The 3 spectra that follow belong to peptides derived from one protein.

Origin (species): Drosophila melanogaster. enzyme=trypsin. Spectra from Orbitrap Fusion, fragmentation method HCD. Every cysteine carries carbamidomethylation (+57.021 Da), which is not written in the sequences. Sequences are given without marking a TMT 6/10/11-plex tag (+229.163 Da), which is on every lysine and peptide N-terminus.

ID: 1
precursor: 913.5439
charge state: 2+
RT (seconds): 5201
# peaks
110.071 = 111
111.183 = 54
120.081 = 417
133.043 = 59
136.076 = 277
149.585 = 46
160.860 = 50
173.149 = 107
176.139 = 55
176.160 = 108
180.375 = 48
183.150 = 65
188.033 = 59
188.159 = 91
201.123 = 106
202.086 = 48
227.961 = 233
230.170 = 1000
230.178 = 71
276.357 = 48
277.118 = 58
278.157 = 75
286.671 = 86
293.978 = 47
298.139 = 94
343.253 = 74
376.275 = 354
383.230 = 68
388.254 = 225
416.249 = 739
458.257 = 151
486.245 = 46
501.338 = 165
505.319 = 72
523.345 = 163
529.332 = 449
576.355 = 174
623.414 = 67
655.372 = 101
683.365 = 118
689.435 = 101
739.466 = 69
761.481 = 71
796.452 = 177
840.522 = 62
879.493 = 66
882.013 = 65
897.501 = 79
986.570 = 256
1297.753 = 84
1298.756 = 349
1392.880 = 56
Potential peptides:
  WLPLTPEAIAEK 99%
Interpreted peaks: 230.170 [tag ion], 298.139 [int. PEA], 376.275 [y1], 388.254 [a1], 416.249 [b1], 501.338 [a2], 505.319 [y2], 529.332 [b2], 576.355 [y3], 689.435 [y4], 739.466 [b4], 840.522 [b5], 986.570 [y7], 1297.753 [y10]

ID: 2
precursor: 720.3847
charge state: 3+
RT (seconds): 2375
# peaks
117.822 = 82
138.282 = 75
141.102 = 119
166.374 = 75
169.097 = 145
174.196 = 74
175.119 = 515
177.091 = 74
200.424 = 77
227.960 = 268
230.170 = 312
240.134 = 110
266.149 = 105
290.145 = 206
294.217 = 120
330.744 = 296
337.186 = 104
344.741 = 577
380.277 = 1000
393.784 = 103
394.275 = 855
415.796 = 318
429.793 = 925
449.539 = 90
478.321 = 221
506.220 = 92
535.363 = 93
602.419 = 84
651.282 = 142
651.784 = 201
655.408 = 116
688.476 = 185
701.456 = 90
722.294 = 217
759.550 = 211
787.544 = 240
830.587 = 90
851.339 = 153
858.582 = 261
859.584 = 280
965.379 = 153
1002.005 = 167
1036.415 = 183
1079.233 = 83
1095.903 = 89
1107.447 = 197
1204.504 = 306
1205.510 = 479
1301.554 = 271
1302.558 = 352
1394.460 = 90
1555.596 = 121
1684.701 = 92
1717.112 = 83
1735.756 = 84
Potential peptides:
  KTVAPPAANESESEDR 99%
Interpreted peaks: 141.102 [int. AP-CO], 169.097 [int. AP], 175.119 [y1], 230.170 [tag ion], 240.134 [int. PAA], 266.149 [int. APP], 290.145 [y2], 294.217 [b1^2], 337.186 [int. APPA], 344.741 [b2^2], 394.275 [b3^2], 429.793 [b4^2], 478.321 [b5^2], 506.220 [y4], 651.282 [y12^2], 651.784 [y12^2+i], 688.476 [b2], 722.294 [y6], 759.550 [a3], 787.544 [b3], 830.587 [a4], 851.339 [y7], 858.582 [b4], 859.584 [b4+i], 965.379 [y8], 1036.415 [y9], 1107.447 [y10], 1204.504 [y11], 1301.554 [y12], 1302.558 [y12+i]

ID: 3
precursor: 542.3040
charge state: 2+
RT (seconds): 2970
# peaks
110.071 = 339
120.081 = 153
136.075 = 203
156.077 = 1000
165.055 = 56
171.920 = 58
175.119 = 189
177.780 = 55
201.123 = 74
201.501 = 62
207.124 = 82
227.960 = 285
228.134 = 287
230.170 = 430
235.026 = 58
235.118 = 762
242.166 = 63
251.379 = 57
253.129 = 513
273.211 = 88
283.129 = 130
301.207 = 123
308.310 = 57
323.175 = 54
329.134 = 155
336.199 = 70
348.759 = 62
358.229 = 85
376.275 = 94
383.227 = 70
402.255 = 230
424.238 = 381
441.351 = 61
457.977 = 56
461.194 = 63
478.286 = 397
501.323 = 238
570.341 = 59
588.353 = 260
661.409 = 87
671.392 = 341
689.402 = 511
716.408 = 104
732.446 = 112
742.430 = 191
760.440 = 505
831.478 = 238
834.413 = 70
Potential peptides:
  ATVSTAAPH 99%
Interpreted peaks: 110.071 [imm. H], 156.077 [y1], 201.123 [int. TV], 230.170 [tag ion], 235.118 [y2-H2O], 253.129 [y2], 273.211 [a1], 301.207 [b1], 402.255 [b2], 501.323 [b3], 570.341 [b4-H2O], 588.353 [b4], 661.409 [a5], 671.392 [b5-H2O], 689.402 [b5], 732.446 [a6], 742.430 [b6-H2O], 760.440 [b6], 831.478 [b7]

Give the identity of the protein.
Acinus, isoform A (Acn, Q9VJ12).

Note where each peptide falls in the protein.
KTVAPPAANESESEDR (125-140), ATVSTAAPH (423-431), WLPLTPEAIAEK (672-683).

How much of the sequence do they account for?
Of 739 residues, they cover 37 (5%).